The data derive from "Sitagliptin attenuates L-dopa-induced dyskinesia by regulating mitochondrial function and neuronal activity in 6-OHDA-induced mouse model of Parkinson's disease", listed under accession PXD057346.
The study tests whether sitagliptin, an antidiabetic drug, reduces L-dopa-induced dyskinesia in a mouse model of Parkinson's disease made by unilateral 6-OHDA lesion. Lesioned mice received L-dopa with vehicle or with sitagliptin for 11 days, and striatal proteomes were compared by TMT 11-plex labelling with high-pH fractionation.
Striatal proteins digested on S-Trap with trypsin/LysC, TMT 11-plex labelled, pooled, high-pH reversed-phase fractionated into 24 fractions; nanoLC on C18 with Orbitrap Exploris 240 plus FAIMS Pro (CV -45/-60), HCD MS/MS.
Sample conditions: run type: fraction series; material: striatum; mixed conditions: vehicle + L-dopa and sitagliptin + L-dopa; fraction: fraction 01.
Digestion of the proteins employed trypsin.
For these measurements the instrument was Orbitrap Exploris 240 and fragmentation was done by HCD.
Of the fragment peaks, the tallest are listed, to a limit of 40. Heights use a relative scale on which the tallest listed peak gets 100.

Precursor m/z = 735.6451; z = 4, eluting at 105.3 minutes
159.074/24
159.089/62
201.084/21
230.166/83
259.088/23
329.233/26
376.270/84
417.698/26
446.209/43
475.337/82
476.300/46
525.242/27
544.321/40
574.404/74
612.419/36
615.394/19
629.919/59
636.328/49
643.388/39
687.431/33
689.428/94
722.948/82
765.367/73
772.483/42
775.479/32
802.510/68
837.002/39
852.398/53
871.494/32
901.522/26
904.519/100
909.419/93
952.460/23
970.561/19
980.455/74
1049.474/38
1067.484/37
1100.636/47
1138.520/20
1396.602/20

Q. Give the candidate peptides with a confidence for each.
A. [TMT6plex]-VFC[Carbamidomethyl]ESGASAEEVADK[TMT6plex]VLDVVK[TMT6plex]
Conf.: very high, 99%
Other possibilities: none close

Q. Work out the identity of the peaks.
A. 159.074 -> AS internal | 201.084 -> AE internal | 230.166 -> tag ion | 259.088 -> EE internal | 329.233 -> b1 | 376.270 -> y1 | 475.337 -> y2 | 476.300 -> b2 | 544.321 -> ADK[TMT6plex] internal | 574.404 -> y3 | 629.919 -> y7++ | 636.328 -> b3 | 643.388 -> VADK[TMT6plex] internal | 687.431 -> y8++ | 689.428 -> y4 | 722.948 -> y9++ | 765.367 -> b4 | 772.483 -> y10++ | 802.510 -> y5 | 837.002 -> y11++ | 852.398 -> b5 | 901.522 -> y12++ | 909.419 -> b6 | 952.460 -> a7 | 980.455 -> b7 | 1049.474 -> b8-H2O | 1067.484 -> b8 | 1138.520 -> b9 | 1396.602 -> b11

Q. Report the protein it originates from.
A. Threonine synthase-like 1 (Thnsl1, Q8BH55), residues 201 to 221.

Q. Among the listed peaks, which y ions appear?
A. y1, y2, y3, y4, y5, y7, y8, y9, y10, y11 and y12.

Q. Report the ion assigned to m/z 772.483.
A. Ion y10++ is the peak at m/z 772.483: the last 10 residues (VADKVLDVVK), charge 2+.